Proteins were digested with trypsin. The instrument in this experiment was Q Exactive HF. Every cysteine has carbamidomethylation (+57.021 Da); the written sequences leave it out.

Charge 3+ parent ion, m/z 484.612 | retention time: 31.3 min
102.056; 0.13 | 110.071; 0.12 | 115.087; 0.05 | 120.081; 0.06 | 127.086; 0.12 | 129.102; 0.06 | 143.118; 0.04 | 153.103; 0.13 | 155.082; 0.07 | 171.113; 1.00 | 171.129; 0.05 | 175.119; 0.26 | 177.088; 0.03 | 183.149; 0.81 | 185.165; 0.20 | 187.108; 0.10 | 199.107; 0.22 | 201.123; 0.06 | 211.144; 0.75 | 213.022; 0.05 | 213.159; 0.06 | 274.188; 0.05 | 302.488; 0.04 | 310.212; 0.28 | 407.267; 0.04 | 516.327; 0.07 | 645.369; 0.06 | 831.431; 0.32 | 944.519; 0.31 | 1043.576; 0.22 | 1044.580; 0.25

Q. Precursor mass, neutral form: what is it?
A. From (m/z − 1.00728) × 3 we get 1450.814 Da.

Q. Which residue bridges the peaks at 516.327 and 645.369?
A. The spacing of 129.042 matches glutamate (E), whose residue mass is 129.043.

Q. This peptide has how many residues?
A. The peptide is 13 residues long.

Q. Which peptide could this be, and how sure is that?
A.
* TPPIVLGEENKVR	near certain, 99%

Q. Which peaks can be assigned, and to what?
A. 175.12 [y1], 274.19 [y2], 516.33 [y4], 645.37 [y5], 831.43 [y7], 944.52 [y8], 1043.58 [y9], 199.11 [b2], 171.11 [a2], 183.15 [int PI-CO], 185.17 [int IV-CO], 211.14 [int PI], 213.16 [int IV], 310.21 [int PIV], 407.27 [int PPIV], 102.06 [immonium E], 1044.58 [y9 13C]